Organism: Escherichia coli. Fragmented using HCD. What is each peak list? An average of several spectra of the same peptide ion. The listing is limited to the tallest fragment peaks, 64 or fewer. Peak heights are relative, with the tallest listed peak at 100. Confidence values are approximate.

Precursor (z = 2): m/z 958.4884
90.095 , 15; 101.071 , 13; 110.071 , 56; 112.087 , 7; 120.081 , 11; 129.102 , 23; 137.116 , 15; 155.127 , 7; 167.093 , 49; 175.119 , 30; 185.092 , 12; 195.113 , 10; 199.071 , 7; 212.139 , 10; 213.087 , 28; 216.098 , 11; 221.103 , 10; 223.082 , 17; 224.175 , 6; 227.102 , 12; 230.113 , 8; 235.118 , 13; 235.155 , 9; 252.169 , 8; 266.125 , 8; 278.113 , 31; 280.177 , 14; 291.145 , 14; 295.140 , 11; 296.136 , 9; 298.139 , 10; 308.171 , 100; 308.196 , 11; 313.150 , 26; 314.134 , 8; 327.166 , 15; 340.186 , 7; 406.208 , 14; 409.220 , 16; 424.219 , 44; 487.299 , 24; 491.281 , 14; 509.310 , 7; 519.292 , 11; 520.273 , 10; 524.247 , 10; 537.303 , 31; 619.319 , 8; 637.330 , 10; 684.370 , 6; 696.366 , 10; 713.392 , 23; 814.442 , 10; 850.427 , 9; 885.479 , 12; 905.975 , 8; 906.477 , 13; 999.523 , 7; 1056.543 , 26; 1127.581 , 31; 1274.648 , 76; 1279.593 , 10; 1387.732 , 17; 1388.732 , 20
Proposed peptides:
* PDM(cam)KLFAGNATPELAQR (60%)
* PDMK(cam)LFAGNATPELAQR (40%)
The fragments leave the site open.
Protein match: Ribose-phosphate pyrophosphokinase (prs, P0A717) | Location: 2-18 | Species: Escherichia coli
Fragment annotation for the leading candidate: Imm-Q at 101.07, Imm-R-17 at 112.09, Imm-F at 120.08, y1 at 175.12, a2 at 185.09, b2 at 213.09, internal PEL at 340.19, y4 at 487.30, y6-17 at 696.37, y6 at 713.39, y7 at 814.44, y8 at 885.48, y9 at 999.52, y10 at 1056.54, y11 at 1127.58, y12 at 1274.65, y13 at 1387.73, y13 iso1 at 1388.73